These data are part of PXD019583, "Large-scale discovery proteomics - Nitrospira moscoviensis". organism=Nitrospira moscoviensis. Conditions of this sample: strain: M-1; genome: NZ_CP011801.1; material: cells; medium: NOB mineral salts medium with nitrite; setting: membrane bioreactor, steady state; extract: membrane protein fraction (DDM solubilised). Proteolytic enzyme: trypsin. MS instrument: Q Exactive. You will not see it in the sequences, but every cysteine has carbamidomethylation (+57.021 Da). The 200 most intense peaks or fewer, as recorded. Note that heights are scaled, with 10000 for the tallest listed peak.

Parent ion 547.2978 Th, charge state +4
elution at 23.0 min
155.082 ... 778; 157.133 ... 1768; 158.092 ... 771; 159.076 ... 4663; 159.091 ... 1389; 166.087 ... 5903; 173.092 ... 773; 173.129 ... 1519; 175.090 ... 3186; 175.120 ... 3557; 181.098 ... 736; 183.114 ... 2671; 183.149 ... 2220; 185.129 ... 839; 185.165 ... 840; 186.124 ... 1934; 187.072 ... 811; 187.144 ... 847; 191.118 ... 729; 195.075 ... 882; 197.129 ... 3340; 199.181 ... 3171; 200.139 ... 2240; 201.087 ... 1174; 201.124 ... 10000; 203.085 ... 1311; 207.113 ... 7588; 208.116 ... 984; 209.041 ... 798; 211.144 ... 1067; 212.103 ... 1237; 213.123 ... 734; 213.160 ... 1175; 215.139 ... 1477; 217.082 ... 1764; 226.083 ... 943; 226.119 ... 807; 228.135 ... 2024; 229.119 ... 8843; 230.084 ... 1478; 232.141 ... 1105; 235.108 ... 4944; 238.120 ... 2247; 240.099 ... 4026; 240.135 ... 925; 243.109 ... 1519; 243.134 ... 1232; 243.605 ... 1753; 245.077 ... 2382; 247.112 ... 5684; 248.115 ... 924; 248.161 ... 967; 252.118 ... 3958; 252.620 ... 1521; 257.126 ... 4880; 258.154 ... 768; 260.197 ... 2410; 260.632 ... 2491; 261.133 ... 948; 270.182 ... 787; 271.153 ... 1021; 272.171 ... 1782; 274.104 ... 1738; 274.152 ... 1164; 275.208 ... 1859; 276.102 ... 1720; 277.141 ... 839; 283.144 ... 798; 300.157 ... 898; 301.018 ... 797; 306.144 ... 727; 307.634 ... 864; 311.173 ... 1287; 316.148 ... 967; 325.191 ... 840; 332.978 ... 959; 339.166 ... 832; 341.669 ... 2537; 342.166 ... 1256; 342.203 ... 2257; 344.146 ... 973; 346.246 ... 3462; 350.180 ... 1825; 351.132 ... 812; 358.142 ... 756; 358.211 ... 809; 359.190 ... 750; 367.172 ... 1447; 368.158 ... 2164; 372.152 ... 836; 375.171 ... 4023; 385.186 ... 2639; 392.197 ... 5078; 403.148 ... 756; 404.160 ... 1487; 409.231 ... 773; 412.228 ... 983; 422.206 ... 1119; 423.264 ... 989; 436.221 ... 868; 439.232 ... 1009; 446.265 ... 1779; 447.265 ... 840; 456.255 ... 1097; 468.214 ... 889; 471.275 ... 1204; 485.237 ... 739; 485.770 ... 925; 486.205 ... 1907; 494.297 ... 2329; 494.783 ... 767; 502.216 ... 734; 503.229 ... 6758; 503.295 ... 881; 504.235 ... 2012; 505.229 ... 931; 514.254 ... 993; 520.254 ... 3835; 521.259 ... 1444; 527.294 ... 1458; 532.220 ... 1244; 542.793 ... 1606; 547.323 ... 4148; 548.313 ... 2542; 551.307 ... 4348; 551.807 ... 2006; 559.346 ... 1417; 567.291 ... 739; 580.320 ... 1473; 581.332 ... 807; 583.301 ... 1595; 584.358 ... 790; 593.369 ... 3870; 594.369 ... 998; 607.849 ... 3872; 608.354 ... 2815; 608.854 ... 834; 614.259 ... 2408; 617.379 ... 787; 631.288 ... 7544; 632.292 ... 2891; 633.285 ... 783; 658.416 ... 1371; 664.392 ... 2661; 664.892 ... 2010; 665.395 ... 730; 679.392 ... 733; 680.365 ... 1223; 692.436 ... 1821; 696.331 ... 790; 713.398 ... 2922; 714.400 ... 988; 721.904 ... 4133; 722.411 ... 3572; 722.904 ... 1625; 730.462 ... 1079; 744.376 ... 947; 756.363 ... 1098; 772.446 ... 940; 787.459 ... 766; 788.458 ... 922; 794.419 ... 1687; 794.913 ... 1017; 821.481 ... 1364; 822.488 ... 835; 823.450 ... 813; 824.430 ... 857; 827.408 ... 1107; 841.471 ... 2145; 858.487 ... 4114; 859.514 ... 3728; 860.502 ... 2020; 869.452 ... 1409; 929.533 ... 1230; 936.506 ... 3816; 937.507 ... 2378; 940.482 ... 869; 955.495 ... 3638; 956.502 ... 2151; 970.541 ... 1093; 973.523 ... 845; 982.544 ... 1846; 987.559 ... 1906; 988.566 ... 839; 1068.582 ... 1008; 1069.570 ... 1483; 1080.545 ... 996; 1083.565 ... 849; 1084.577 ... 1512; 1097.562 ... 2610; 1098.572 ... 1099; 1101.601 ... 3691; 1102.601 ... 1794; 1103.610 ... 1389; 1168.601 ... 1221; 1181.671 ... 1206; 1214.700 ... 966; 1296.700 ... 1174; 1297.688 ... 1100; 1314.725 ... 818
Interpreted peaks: b2-CH4SO at 183.11, b2 at 247.11, b2 13C at 248.12, y2 at 275.21, b3-CH4SO at 311.17, int IDL at 342.20, y3 at 346.25, b3-NH3 at 358.14, int NQE at 372.15, b3 at 375.17, int QQQ at 385.19, int M[Oxidation]QQ at 404.16, b4-CH4SO at 439.23, int LRDA at 456.26, int QQID at 485.24, y8-NH3++ at 485.77, b4-NH3 at 486.21, b4 at 503.23, b4 13C at 504.24, int QELR at 527.29, int M[Oxidation]QQQ at 532.22, precursor-H2O++++ at 542.79, y9++ at 551.31, y9++ 13C at 551.81, b5-CH4SO at 567.29, y10++ at 607.85, y10++ 13C at 608.35, y10++ 13C2 at 608.85, b5-NH3 at 614.26, y5 at 617.38, b5 at 631.29, b5 13C at 632.29, y11++ at 664.39, y11++ 13C at 664.89, y11++ 13C2 at 665.40, y12++ at 721.90, y12++ 13C at 722.41, y6 at 730.46, b6 at 744.38, y16++ at 970.54, y8 at 987.56, y8 13C at 988.57, y9-NH3 at 1084.58, y9 at 1101.60, y9 13C at 1102.60, y9 13C2 at 1103.61
Best match: VM[Oxidation]QQQIDLLNQELRDAKK
Conf.: 0.99
Chemical formula: C92H160N28O31S; Theoretical neutral mass: 2185.1525 Da; Mass error: +4.4 ppm; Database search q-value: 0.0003; Species: Nitrospira moscoviensis; Stretches of unproven order: V1-M2, Q11-E12, R14-D15